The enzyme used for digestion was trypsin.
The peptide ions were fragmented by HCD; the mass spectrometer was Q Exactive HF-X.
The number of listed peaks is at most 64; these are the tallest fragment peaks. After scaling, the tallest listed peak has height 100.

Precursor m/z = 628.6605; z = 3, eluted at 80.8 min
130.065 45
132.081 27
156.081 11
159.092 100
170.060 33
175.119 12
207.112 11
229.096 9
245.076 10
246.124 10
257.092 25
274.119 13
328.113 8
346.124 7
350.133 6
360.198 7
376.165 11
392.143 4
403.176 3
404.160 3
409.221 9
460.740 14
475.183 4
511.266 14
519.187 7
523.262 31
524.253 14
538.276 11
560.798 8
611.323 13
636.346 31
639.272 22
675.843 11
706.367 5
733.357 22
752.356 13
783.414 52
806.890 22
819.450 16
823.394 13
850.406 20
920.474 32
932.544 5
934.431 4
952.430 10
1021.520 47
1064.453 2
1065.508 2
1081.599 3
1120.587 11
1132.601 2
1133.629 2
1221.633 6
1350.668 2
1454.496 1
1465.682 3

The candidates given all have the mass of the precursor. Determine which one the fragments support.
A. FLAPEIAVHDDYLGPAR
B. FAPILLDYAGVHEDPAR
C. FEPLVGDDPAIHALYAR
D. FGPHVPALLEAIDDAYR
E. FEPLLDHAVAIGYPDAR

(D)

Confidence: 0.99
Assigned peaks:
175.119 y1
409.221 y3
524.253 y4
639.272 y5
752.356 y6
823.394 y7
952.430 y8
1065.508 y9
538.276 b5
706.367 b7
819.450 b8
932.544 b9
1132.601 b11
934.431 y8-H2O
350.133 int(DAY)
Probable co-eluting peptide: WSFDETVTHFIYQGR (3+, m/z 629.30): b2 274.119, y3 360.198, y4 523.262, y5 636.346, y6 783.414, y7 920.474, y8 1021.520, y9 1120.587, y10 1221.633